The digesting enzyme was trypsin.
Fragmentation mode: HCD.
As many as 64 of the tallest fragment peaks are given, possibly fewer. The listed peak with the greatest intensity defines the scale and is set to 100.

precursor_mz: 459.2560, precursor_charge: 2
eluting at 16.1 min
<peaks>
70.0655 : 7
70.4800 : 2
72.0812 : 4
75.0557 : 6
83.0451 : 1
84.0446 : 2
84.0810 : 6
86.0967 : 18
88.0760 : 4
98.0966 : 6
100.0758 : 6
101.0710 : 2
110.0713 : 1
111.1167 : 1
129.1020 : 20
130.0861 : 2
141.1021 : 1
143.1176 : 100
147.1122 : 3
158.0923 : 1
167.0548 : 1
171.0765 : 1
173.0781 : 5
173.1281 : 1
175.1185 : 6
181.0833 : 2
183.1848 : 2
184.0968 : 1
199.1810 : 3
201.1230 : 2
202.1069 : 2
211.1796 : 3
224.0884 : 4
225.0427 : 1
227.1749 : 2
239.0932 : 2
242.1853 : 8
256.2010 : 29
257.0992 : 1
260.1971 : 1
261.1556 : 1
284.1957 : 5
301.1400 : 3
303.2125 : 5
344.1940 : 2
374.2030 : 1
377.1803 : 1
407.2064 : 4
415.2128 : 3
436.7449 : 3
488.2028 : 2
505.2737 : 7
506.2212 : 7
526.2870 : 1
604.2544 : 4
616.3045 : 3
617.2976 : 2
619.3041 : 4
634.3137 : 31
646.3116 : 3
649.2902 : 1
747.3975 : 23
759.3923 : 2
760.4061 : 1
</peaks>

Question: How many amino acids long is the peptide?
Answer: 7 amino acid residues.

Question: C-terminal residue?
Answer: Lysine, written K.

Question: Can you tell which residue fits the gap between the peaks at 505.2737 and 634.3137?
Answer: Delta = 129.0400; match: glutamate (E) (residue mass 129.0426).

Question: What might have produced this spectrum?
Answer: (+57.02)-ILESDRK, 0.85

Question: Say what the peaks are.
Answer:
147.1122	y1
303.2125	y2
505.2737	y4
634.3137	y5
747.3975	y6
374.2030	y6^2
284.1957	b2
129.1020	y1-H2O
130.0861	y1-NH3
616.3045	y5-H2O
143.1176	a1
256.2010	a2
84.0446	immonium E-H2O
84.0810	immonium K-NH3
86.0967	immonium L/I

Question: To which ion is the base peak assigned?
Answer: m/z 143.1176 is a1: the first residue (I), charge 1+, minus CO.

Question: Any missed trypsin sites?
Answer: The missed-cleavage count is 1, with no cut after R6.